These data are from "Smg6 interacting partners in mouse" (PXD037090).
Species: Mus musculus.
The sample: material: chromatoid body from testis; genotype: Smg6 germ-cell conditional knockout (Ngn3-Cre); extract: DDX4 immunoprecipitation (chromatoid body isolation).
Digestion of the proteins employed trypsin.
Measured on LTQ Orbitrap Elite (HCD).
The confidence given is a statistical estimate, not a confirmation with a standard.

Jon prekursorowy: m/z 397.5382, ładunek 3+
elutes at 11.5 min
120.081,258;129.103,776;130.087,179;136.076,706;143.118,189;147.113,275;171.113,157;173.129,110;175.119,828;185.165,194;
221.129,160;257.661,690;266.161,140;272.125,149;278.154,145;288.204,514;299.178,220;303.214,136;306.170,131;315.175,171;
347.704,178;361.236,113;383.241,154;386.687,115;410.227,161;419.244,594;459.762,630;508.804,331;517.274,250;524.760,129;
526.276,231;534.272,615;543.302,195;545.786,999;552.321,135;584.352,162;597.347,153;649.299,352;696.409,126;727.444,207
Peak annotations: y1+ at 175.12 | y2+ at 288.20 | y3+ at 419.24 | y4+ at 534.27 | y5+ at 649.30 | b2+ at 266.16 | b6++ at 386.69 | b3-H2O+ at 361.24 | Imm-Y at 136.08
Candidate: HKLYDDMIR (0.99)
Mods: none
Theoretical neutral mass: 1189.5914 Da
Bonds covered: 6 of 8
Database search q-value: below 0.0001
From protein: Intraflagellar transport protein 172 homolog (Ift172, Q6VH22)
Protein positions: 1010-1018
Residues the ladder does not order: H1-K2, L3-Y4